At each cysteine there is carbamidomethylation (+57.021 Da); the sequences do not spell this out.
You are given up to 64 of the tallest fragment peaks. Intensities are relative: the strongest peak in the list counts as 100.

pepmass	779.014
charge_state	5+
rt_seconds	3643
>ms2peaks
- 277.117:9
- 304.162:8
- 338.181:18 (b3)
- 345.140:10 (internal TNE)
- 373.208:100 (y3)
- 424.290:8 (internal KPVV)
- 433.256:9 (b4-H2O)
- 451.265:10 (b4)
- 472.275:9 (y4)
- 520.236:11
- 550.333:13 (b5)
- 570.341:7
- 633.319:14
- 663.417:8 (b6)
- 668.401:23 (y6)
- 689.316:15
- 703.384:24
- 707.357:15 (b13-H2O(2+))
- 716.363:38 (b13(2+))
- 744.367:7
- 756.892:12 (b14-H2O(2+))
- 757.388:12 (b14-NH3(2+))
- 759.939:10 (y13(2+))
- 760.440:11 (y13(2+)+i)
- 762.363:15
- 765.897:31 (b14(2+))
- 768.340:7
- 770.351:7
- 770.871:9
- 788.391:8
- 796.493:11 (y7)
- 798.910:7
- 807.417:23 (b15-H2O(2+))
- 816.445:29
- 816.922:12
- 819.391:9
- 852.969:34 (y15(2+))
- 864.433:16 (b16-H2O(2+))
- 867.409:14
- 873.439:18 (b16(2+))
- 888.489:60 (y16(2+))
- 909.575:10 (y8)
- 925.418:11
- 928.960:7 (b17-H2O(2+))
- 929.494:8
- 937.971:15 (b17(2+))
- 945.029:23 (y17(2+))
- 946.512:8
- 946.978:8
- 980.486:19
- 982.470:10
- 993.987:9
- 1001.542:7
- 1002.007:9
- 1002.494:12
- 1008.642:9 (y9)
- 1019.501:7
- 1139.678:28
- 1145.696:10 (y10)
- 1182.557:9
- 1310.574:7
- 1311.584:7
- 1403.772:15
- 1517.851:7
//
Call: VHTIVISTQHAEDVTNEQIAADLMEHVIKPVVPEK
Probability correct: 0.99
PTMs: none; Protein: S-adenosylmethionine synthase (PHATRDRAFT_bd913, B7S466); Location: 187-221; Species: Phaeodactylum tricornutum; Order not fixed by the main ion series: V1-T3, S7-D13, T15-N16, A21-D22, L23-E25, P30-V31, P33-K35

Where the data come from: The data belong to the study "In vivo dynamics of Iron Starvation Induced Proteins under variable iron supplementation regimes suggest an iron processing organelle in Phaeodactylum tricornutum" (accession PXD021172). Species: Phaeodactylum tricornutum. Recorded for this sample: material: cells. Digestion was done with trypsin. Analysis was carried out on Q Exactive Plus.